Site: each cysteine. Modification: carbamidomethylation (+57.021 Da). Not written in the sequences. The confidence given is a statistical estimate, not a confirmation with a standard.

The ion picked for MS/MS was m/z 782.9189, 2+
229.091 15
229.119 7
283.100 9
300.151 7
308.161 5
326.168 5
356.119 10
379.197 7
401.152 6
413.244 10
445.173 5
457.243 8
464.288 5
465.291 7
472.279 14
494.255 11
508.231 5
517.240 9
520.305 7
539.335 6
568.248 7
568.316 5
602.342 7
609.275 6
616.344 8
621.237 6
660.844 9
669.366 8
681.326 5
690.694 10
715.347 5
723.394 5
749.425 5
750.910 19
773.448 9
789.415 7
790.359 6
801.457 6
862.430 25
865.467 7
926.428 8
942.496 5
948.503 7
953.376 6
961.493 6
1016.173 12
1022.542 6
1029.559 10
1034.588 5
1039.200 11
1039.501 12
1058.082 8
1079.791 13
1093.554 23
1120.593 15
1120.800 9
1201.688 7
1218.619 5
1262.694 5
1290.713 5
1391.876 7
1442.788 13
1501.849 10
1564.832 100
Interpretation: DLAILLGM[+15.9949]LDPVEK and a sodium ion in place of a proton (+21.982 Da), position not fixed by the fragments
Assignment confidence: uncertain
Peak annotations: b(2) at 229.12, b(3) at 300.15, b(4) at 413.24, y(4) at 472.28, y(5) at 609.28, y(8)-64 at 862.43, y(8) at 926.43, b(10)-64 at 1029.56, y(9) at 1039.50, b(10) at 1093.55, parent at 1564.83

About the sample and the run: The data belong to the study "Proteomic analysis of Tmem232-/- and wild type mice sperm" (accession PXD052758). The sample analysed here came from Mus musculus. Enzyme used for proteolysis: trypsin. MS instrument: timsTOF Pro. The software merged each recognised isotope cluster into one peak at charge 1.